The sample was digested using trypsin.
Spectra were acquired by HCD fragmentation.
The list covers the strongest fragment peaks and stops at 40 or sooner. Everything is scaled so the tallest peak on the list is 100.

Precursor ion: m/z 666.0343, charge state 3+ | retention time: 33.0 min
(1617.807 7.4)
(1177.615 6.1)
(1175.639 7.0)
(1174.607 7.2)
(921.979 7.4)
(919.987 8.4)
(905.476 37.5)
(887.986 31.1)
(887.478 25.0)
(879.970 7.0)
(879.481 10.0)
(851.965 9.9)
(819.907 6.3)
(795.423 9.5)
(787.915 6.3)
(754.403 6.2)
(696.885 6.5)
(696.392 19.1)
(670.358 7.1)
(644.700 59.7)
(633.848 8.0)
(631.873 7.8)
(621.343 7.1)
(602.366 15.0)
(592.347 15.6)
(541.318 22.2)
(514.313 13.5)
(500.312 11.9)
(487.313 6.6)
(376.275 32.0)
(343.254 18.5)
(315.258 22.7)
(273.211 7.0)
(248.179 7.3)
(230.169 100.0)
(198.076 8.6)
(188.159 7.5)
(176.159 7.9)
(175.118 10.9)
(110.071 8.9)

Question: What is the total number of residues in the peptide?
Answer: Its length is 11 residues.

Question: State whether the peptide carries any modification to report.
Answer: Yes, as follows: a TMT 6/10/11-plex tag on the N-terminus, oxidation on M2, a TMT 6/10/11-plex tag on K5 and a TMT 6/10/11-plex tag on K11.

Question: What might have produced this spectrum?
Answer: [TMT6plex]-LM[Oxidation]DEK[TMT6plex]PSESEK[TMT6plex]
Estimated confidence: very high

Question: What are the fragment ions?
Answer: whole tag = 230.169 | a1 = 315.258 | b1 = 343.254 | y1 = 376.275 | b3-CH4SO = 541.318 | y3 = 592.347 | y7++ = 631.873 | prec-CH4SO+++ = 644.700 | b4-CH4SO = 670.358 | y8++ = 696.392 | y6 = 905.476